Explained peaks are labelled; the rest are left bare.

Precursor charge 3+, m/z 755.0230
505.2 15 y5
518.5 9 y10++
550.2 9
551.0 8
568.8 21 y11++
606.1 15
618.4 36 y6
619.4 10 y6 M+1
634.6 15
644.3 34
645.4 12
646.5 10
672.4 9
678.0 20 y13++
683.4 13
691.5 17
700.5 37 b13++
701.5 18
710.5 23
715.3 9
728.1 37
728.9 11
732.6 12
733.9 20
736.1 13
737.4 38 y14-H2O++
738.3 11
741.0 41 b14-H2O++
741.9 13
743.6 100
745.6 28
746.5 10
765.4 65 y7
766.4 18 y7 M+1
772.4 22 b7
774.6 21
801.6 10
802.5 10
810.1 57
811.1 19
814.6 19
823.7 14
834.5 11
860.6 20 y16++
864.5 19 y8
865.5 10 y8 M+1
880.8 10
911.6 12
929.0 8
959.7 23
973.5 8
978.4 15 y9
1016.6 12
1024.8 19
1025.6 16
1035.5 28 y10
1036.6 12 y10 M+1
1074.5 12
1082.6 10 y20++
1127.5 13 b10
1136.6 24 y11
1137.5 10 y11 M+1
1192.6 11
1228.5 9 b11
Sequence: VDNNTVEHAFTGNVM[+15.9949]IDATAK (90%)
PTMs: oxidation on M15; Elemental formula: C95H151N27O35S; Bond coverage: 11 of 20; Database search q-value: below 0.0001

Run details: Species in the dataset: Bathymodiolus thermophilus and Bathymodiolus azoricus. Experimental condition: material: gill tissue. The sample was digested using trypsin. Low-resolution MS/MS; allow 0.5 m/z on fragment masses.